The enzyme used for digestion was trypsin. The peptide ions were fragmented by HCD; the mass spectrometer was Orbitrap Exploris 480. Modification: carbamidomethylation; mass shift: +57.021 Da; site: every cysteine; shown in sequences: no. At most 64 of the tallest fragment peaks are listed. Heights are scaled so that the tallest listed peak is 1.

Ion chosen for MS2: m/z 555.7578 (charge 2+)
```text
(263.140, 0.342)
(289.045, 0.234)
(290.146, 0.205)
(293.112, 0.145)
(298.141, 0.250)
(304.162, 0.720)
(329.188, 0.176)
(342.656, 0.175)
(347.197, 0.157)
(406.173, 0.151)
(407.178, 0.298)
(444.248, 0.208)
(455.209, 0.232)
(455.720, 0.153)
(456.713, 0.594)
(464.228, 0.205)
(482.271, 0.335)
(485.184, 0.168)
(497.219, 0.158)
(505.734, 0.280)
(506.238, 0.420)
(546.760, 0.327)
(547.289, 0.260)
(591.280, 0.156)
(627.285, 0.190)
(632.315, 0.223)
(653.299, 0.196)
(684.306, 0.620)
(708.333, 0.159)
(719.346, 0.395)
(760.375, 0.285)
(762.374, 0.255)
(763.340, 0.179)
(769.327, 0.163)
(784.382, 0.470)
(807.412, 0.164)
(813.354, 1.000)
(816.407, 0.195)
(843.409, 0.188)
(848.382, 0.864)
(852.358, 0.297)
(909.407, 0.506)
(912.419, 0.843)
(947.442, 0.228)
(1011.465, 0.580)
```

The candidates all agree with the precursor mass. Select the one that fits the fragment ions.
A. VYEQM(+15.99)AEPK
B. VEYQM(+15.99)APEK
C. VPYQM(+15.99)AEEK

Result: A, VYEQM(+15.99)AEPK.

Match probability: 99%
Fragment matches: y7 = 848.382, y8 = 1011.465, y7-CH4SO = 784.382, y6 = 719.346, b2 = 263.140, precursor-H2O^2+ = 546.760, internal AEP = 298.141, y4 = 444.248, y8-H2O^2+ = 497.219, y5 = 591.280
Apparently also in the isolation window: VVVEGHADER (2+), giving y2 = 304.162, y5 = 627.285, y6 = 684.306, y7 = 813.354, y8 = 912.419